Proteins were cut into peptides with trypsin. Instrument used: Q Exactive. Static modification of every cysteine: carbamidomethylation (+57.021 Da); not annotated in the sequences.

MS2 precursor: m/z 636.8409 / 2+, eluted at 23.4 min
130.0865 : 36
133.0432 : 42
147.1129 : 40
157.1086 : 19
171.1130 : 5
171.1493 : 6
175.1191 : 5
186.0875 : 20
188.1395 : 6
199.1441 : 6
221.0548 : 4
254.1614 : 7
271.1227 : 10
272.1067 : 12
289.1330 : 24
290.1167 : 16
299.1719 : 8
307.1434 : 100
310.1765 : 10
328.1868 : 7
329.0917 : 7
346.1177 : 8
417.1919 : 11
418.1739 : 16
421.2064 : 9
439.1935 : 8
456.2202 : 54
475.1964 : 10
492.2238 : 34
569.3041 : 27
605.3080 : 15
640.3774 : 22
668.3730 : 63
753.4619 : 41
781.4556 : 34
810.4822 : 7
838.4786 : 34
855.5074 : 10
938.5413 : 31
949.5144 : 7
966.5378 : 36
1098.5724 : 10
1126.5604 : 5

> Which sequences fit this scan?
RPSDIVIGQCK
Est. probability: 99%

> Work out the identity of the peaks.
| m/z | ion |
|---|---|
| 147.1129 | y_1 |
| 307.1434 | y_2 |
| 492.2238 | y_4 |
| 605.3080 | y_5 |
| 254.1614 | b_2 |
| 456.2202 | b_4 |
| 569.3041 | b_5 |
| 668.3730 | b_6 |
| 781.4556 | b_7 |
| 838.4786 | b_8 |
| 966.5378 | b_9 |
| 1126.5604 | b_10 |
| 130.0865 | y_1-NH3 |
| 289.1330 | y_2-H2O |
| 290.1167 | y_2-NH3 |
| 417.1919 | y_3-H2O |
| 418.1739 | y_3-NH3 |
| 475.1964 | y_4-NH3 |
| 439.1935 | b_4-NH3 |
| 949.5144 | b_9-NH3 |
| 640.3774 | a_6 |
| 753.4619 | a_7 |
| 810.4822 | a_8 |
| 938.5413 | a_9 |
| 1098.5724 | a_10 |
| 171.1130 | internal IG |
| 186.0875 | internal GQ |
| 299.1719 | internal IGQ |
| 328.1868 | internal DIV |
| 346.1177 | internal GQC |
| 133.0432 | imm(C(cam)) |

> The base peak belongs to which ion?
Peak at m/z 307.1434, assigned y_2: the last 2 residues (CK), charge 1+.

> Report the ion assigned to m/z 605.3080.
m/z 605.3080 is identified as y_5, representing the last 5 residues (IGQCK), charge 1+.